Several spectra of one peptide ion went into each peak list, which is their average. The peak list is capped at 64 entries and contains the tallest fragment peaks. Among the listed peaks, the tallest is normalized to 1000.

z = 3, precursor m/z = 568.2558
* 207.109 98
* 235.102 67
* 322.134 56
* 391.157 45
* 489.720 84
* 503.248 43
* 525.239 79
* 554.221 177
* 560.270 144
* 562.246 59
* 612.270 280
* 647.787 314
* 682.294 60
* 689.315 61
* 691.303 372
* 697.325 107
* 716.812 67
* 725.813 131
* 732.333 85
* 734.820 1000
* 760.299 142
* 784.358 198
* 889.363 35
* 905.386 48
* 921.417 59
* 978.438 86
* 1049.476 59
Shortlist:
1) SFSSASSAGHSHGGGGGGAK [very high, 99%]
PTMs: none
Molecular formula: C68H103N25O27
Theoretical neutral mass: 1701.7455 Da
Intensity explained: 84%
Bonds covered: 11 of 19
Identified fragments:
207.109,a2+
235.102,b2+
322.134,b3+
391.157,b4-H2O+
489.720,y12++
503.248,y7+
525.239,y13++
560.270,y8+
562.246,parent-H2O+++
612.270,y15++
647.787,y16++
682.294,y17-H2O++
691.303,y17++
697.325,y9+
725.813,y18-H2O++
734.820,y18++
784.358,y10+
921.417,y11+
978.438,y12+
1049.476,y13+

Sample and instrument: The sample originates from Zea mays. Method used for fragmentation: CID.